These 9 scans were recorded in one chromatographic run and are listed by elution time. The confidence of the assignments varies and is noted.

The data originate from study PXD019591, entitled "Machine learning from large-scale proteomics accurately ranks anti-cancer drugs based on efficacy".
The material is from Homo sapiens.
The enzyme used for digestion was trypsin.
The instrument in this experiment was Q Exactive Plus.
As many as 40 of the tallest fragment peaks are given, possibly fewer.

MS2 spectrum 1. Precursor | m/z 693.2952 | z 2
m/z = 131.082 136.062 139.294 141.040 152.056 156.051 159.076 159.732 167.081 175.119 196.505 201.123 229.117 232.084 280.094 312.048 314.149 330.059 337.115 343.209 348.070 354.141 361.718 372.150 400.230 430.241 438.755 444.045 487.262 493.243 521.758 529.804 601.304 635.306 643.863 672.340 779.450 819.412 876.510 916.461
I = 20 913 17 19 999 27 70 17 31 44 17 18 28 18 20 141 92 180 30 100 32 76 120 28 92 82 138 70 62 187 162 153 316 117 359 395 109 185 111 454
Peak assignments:
- 175.119: y1 +R
- 343.209: y3 +PA
- 430.241: y4 +S
- 601.304: y6 +GN
- 672.340: y7 +A
- 819.412: y8 +F
- 916.461: y9 +P
- 159.076: b2 +TG
- 493.243: y10-H3PO4++
- 521.758: y11-H3PO4++
- 372.150: b5-H3PO4
- 131.082: a2
First choice: TGSGS(ph)PFAGNSPAR
Confidence: 98%
Calculated monoisotopic mass: 1384.5773 Da | Mass error: -1.0 ppm | Precursor neutral mass: 1384.576 Da

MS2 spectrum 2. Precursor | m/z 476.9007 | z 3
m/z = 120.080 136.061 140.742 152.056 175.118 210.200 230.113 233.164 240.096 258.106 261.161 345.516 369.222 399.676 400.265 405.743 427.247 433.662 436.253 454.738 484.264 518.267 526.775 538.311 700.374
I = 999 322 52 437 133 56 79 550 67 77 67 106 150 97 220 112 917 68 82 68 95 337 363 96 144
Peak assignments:
- 175.118: y1 +R
- 400.265: y3 +PK
- 399.676: y7++
- 261.161: b2 +FI
- 518.267: b4 +QE
- 700.374: b6-H2O
- 233.164: a2
- 230.113: int(QE-CO)
- 240.096: int(QE-H2O)
- 258.106: int(QE)
- 120.080: imm(F)
First choice: FIQELSGSS(ph)PKR
Confidence: 50%
Other candidates: FIQELS(ph)GSSPKR - 25%; FIQELSGS(ph)SPKR - 15%
Localization is not certain.
Precursor neutral mass: 1427.680 Da

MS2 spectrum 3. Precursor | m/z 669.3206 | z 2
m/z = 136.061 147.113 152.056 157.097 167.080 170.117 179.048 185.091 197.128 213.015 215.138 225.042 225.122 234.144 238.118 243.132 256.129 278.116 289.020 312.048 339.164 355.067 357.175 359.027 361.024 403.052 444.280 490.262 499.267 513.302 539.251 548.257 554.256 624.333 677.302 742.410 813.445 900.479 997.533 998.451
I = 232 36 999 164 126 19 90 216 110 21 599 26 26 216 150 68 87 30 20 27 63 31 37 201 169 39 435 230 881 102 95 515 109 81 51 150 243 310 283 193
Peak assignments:
- 147.113: y1 +K
- 234.144: y2 +S
- 444.280: y4 +PI
- 998.451: y9
- 548.257: y10++ +P
- 243.132: b2 +EI
- 513.302: y5-H3PO4
- 742.410: y7-H3PO4
- 813.445: y8-H3PO4
- 900.479: y9-H3PO4
- 997.533: y10-H3PO4
- 499.267: y10-H3PO4++
- 539.251: y10-H2O++
- 225.122: b2-H2O
- 215.138: a2
- 157.097: int(PS-CO)
- 167.080: int(PS-H2O)
- 185.091: int(PS)
- 238.118: int(PSA-H2O)
- 256.129: int(PSA)
- 357.175: int(PSAT)
First choice: EIPSATQS(ph)PISK
Confidence: 90%
Other candidates: EIPSAT(ph)QSPISK - 5%
Localization is not certain.
Calculated monoisotopic mass: 1336.6276 Da | Mass error: -0.7 ppm | Precursor neutral mass: 1336.627 Da

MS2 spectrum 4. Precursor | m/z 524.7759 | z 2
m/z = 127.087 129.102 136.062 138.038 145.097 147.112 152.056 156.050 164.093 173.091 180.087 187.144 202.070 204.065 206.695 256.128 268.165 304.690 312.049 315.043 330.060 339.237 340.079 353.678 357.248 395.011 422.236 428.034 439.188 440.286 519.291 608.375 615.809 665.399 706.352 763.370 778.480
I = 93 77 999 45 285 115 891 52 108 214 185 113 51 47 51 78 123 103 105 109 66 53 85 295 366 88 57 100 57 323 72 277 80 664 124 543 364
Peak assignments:
- 147.112: y1 +K
- 357.248: y3 +PL
- 706.352: y6 +PAT(ph)
- 353.678: y6++
- 763.370: y7 +G
- 173.091: b2 +AT
- 129.102: y1-H2O
- 339.237: y3-H2O
- 440.286: y4-H3PO4
- 608.375: y6-H3PO4
- 304.690: y6-H3PO4++
- 665.399: y7-H3PO4
- 778.480: y8-H3PO4
- 268.165: b3-H2O
- 422.236: b5-H2O
- 145.097: a2
First choice: ATLGPAT(ph)PLK
Confidence: 99%
Calculated monoisotopic mass: 1047.5366 Da | Mass error: +0.7 ppm | Precursor neutral mass: 1047.537 Da

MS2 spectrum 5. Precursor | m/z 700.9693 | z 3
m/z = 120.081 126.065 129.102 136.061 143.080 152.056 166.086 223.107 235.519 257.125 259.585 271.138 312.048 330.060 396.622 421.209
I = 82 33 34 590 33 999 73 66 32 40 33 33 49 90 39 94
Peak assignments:
- 166.086: y1 +F
- 223.107: y2 +G
- 421.209: y4 +PT
- 143.080: b2 +AA
- 271.138: b3 +Q
- 120.081: imm(F)
First choice: AAQQAASSSGQGQQAQT(ph)PTGF
Confidence: 50%
Other candidates: AAQQAASS(ph)SGQGQQAQTPTGF - 10%; AAQQAAS(ph)SSGQGQQAQTPTGF - 10%; AAQQAASSS(ph)GQGQQAQTPTGF - 10%
Localization is not certain.
Precursor neutral mass: 2099.886 Da

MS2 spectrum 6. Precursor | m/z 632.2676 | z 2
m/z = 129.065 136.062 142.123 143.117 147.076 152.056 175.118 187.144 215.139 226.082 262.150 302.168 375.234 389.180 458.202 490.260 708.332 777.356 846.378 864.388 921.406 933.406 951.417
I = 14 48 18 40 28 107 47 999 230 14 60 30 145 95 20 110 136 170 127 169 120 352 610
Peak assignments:
- 175.118: y1 +R
- 262.150: y2 +S
- 375.234: y3 +L
- 490.260: y4 +D
- 708.332: y6 +SM
- 215.139: b2 +TL
- 302.168: b3 +S
- 777.356: y7-H3PO4
- 389.180: y7-H3PO4++
- 864.388: y8-H3PO4
- 951.417: y9-H3PO4
- 187.144: a2
First choice: TLSSS(ph)SMDLSR
Confidence: 95%
Calculated monoisotopic mass: 1262.5214 Da | Mass error: -0.6 ppm | Precursor neutral mass: 1262.521 Da

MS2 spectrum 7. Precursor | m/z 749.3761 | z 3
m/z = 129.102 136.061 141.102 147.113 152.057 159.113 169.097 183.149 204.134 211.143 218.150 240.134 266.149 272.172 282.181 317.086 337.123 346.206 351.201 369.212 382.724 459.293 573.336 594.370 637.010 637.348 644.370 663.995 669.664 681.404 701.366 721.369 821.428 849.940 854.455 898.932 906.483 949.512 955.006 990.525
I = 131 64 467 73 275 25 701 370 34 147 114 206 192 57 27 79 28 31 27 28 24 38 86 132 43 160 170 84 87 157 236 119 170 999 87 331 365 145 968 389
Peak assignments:
- 147.113: y1 +K
- 218.150: y2 +A
- 346.206: y3 +Q
- 459.293: y4 +L
- 644.370: y6 +GQ
- 898.932: y17++
- 669.664: y19+++ +PL
- 169.097: b2 +AP
- 240.134: b3 +A
- 129.102: y1-H2O
- 721.369: y14-H3PO4++
- 821.428: y16-H3PO4++
- 849.940: y17-H3PO4++
- 906.483: y18-H3PO4++
- 955.006: y19-H3PO4++
- 990.525: y20-H3PO4++
- 141.102: a2
- 183.149: int(PL-CO)
- 211.143: int(PL)
- 266.149: int(PAP)
- 282.181: int(APL)
- 369.212: int(PLGT)
First choice: APAPLGTVADSLRAS(ph)DGQLQAK
Confidence: 45%
Other candidates: APAPLGT(ph)VADSLRASDGQLQAK - 25%; APAPLGTVADS(ph)LRASDGQLQAK - 25%
Localization is not certain.
Precursor neutral mass: 2245.106 Da

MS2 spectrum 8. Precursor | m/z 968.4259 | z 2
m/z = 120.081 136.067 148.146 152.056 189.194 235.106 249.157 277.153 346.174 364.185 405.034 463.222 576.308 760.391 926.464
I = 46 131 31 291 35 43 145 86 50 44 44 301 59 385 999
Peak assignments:
- 463.222: y5
- 576.308: y6 +I
- 760.391: y8 +PS
- 277.153: b2 +IY
- 364.185: b3 +S
- 926.464: y10-H3PO4
- 346.174: b3-H2O
- 249.157: a2
- 235.106: int(SF)
- 120.081: imm(F)
First choice: IYSFTDNAPS(ph)PSIGGSSR
Confidence: 90%
Calculated monoisotopic mass: 1934.8411 Da | Mass error: -2.0 ppm | Precursor neutral mass: 1934.837 Da

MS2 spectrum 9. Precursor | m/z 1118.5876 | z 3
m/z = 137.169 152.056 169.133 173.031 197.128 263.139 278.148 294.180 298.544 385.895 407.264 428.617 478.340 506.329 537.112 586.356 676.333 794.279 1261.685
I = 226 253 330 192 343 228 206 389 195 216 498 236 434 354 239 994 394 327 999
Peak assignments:
- 586.356: y5
- 1261.685: y12
- 197.128: b2 +VP
- 294.180: b3 +P
- 506.329: b5 +VL
- 169.133: a2
- 478.340: a5
- 407.264: int(PPVL)
First choice: VPPVLPAPLTPHGTS(ph)PVGPPTPPPAPTDPQLTK
Confidence: 25%
Other candidates: VPPVLPAPLT(ph)PHGTSPVGPPTPPPAPTDPQLTK - 15%; VPPVLPAPLTPHGTSPVGPPT(ph)PPPAPTDPQLTK - 15%
Localization is not certain.
Precursor neutral mass: 3352.741 Da